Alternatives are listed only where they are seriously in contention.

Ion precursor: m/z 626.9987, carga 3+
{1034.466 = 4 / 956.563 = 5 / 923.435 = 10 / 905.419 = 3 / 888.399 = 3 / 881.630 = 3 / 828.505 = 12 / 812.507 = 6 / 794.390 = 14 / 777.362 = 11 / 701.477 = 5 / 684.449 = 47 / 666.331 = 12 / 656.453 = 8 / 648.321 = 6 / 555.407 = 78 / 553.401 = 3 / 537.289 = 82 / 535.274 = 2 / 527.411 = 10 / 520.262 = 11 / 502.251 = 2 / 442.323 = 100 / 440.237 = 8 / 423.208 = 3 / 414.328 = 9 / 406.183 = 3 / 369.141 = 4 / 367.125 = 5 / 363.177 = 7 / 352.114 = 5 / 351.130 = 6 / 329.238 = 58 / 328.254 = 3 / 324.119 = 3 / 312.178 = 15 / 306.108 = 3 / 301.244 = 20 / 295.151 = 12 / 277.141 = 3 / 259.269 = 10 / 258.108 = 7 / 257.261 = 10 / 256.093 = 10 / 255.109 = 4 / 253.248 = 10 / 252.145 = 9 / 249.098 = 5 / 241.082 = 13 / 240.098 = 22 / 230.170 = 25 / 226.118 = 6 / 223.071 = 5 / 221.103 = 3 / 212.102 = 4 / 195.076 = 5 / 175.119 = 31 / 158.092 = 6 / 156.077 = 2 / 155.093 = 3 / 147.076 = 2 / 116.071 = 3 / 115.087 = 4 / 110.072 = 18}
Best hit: unassigned
Measured neutral mass: 1877.974 Da

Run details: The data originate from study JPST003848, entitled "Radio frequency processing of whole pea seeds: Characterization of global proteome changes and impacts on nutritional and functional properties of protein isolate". The sample was obtained from Lathyrus oleraceus subsp. oleraceus. Recorded for this sample: material: seed protein isolate. Protein digestion was performed with trypsin. The mass spectrometer used for acquisition was Q Exactive.